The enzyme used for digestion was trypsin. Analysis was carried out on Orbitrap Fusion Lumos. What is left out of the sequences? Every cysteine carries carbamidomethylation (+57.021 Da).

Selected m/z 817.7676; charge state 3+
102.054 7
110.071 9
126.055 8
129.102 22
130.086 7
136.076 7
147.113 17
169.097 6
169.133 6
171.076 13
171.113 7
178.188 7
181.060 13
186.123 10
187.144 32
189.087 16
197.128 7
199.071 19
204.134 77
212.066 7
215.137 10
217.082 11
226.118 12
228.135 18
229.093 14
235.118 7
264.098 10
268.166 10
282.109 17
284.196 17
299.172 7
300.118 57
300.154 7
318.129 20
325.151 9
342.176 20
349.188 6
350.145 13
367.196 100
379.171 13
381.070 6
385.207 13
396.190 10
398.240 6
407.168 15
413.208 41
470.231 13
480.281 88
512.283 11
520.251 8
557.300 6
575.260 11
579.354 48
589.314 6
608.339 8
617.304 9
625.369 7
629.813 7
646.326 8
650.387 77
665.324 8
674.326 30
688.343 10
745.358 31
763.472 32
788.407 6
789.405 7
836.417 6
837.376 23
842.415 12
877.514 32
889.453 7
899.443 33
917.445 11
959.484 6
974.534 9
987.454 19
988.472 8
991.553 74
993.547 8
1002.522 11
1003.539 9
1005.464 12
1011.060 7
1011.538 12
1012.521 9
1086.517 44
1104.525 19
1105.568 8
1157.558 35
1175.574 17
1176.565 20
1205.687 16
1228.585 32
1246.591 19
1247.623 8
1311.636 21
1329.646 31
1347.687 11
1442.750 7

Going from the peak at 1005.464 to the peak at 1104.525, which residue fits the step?
The gap comes to 99.061. The residue that fits is valine (V), residue mass 99.068.

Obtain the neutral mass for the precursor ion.
A neutral mass of 2450.281 Da follows from (m/z − 1.00728) × 3.

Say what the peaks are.
a1 = 102.054; Imm-H = 110.071; y1-H2O = 129.102; y1-NH3 = 130.086; Imm-Y = 136.076; y1 = 147.113; internal-PA = 169.097; internal-LG = 171.113; y2-H2O = 186.123; internal-TL-CO = 187.144; a2 = 189.087; internal-TL-H2O = 197.128; b2-H2O = 199.071; y2 = 204.134; internal-TL = 215.137; b2 = 217.082; internal-LN = 228.135; internal-NN = 229.093; internal-HP = 235.118; internal-LGP = 268.166; internal-LAV = 284.196; internal-NLA = 299.172; b3-H2O = 300.118; b3 = 318.129; internal-LNN = 342.176; y3-H2O = 349.188; internal-PDH = 350.145; y3 = 367.196; internal-NLAV = 398.240; internal-GPDH = 407.168; b4-H2O = 413.208; y4 = 480.281; y5 = 579.354; internal-PDHPAV = 617.304; y6 = 650.387; b14-H2O++ = 665.324; b14++ = 674.326; y7 = 763.472; b8 = 837.376; y8 = 877.514; y9-NH3 = 974.534; b10-H2O = 987.454; y9 = 991.553; y20-NH3++ = 1002.522; b10 = 1005.464; b11-H2O = 1086.517; b11 = 1104.525; b12-H2O = 1157.558; b12 = 1175.574; y11 = 1205.687; b13-H2O = 1228.585; b14-H2O = 1329.646

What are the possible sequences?
  ESTLGPDHPAVAATLNNLAVLYGK - secure

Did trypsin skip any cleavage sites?
There are none.

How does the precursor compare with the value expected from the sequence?
Theory gives m/z 817.7675; the error is then +0.2 ppm.

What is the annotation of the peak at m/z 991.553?
m/z 991.553 is due to y9, that is, the last 9 residues (NNLAVLYGK), charge 1+.

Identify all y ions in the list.
y1, y2, y3, y4, y5, y6, y7, y8, y9 and y11.